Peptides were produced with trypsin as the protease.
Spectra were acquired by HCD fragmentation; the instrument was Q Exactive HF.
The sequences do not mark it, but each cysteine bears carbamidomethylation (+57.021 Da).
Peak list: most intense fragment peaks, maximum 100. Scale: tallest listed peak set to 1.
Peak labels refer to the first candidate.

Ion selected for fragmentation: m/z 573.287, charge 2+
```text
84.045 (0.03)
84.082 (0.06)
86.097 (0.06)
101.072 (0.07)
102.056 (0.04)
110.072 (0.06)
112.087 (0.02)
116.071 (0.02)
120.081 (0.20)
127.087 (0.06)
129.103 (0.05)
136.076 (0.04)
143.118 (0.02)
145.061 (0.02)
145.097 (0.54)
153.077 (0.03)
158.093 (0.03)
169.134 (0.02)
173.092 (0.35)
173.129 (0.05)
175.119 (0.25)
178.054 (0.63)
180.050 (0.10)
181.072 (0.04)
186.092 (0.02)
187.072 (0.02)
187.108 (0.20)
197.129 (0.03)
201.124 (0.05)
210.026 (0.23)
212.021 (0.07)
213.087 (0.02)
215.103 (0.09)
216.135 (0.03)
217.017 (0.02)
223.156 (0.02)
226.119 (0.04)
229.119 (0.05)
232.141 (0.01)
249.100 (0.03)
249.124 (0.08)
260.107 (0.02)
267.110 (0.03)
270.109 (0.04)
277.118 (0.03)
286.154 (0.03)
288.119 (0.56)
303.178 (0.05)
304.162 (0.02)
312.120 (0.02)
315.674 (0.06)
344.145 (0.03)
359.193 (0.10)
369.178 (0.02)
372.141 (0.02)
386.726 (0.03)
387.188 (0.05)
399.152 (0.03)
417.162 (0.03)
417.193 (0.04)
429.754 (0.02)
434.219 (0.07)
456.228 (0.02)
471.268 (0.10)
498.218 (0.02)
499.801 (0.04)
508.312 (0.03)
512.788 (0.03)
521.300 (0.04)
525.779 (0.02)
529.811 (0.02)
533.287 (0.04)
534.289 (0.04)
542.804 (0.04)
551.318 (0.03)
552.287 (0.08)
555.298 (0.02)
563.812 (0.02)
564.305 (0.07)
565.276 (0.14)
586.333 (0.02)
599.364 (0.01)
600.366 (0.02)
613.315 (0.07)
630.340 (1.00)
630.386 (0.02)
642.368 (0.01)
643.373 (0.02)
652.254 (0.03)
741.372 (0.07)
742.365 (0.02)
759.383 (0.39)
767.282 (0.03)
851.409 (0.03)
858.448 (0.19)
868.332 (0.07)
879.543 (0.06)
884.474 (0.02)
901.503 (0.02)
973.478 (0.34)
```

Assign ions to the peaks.
175.119 (y1 +R) | 303.178 (y2 +Q) | 434.219 (y3 +M) | 533.287 (y4 +V) | 630.340 (y5 +P) | 315.674 (y5²⁺) | 759.383 (y6 +E) | 858.448 (y7 +V) | 973.478 (y8 +D) | 173.092 (b2 +TA) | 288.119 (b3 +D) | 387.188 (b4 +V) | 158.093 (y1-NH3) | 286.154 (y2-NH3) | 417.193 (y3-NH3) | 613.315 (y5-NH3) | 741.372 (y6-H2O) | 270.109 (b3-H2O) | 369.178 (b4-H2O) | 498.218 (b5-H2O) | 145.097 (a2) | 359.193 (a4) | 169.134 (internal PV-CO) | 187.072 (internal AD) | 187.108 (internal DV-CO) | 197.129 (internal PV) | 201.124 (internal VE-CO) | 215.103 (internal DV) | 229.119 (internal VE) | 260.107 (internal MQ) | 344.145 (internal DVE) | 456.228 (internal PVMQ) | 84.045 (imm E-H2O) | 101.072 (imm Q) | 102.056 (imm E) | 112.087 (imm R-NH3)

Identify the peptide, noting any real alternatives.
TADVEPVMQR
Match probability: 99%
Alternative assignments: -

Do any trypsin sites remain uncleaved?
No missed sites.

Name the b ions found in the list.
b2, b3 and b4.

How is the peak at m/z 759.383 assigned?
What appears at m/z 759.383 is y6, namely the last 6 residues (EPVMQR), charge 1+.

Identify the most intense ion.
The identity of the m/z 630.340 peak is y5: the last 5 residues (PVMQR), charge 1+.